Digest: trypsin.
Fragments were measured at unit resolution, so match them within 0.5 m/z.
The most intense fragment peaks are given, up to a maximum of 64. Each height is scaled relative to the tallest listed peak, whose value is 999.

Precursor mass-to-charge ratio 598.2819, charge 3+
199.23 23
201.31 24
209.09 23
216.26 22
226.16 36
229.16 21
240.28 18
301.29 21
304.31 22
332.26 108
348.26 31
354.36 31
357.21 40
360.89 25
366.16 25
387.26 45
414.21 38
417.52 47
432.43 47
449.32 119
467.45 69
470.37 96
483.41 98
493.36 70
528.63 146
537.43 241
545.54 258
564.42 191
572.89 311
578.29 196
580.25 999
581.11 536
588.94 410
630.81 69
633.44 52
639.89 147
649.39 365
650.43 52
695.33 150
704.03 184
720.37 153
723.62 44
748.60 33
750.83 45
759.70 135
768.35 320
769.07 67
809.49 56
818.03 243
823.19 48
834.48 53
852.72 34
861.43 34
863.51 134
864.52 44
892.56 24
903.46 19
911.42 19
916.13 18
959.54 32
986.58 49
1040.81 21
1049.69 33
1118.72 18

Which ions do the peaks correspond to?
y(3) at 348.26, y(4) at 449.32, y(5) at 578.29, y(6) at 649.39, y(7) at 720.37, y(7)++ at 360.89, y(8) at 834.48, y(12)++ at 639.89, y(13)++ at 704.03, y(14)++ at 768.35, y(15)++ at 818.03, y(16)++ at 861.43, b(4) at 387.26, b(9) at 959.54, b(10)++ at 537.43, b(11)++ at 572.89, b(14)++ at 723.62, b(10)-H2O++ or b(10)-NH3++ at 528.63, y(14)-H2O++ or y(14)-NH3++ at 759.70, y(6) isotope at 650.43

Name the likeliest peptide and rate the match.
ASVEQSKNDNAAETSNK
Reliability: 99%
Alternative assignments: none

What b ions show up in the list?
b4, b9, b10, b11 and b14.

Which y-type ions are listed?
y3, y4, y5, y6, y7, y8, y12, y13, y14, y15 and y16.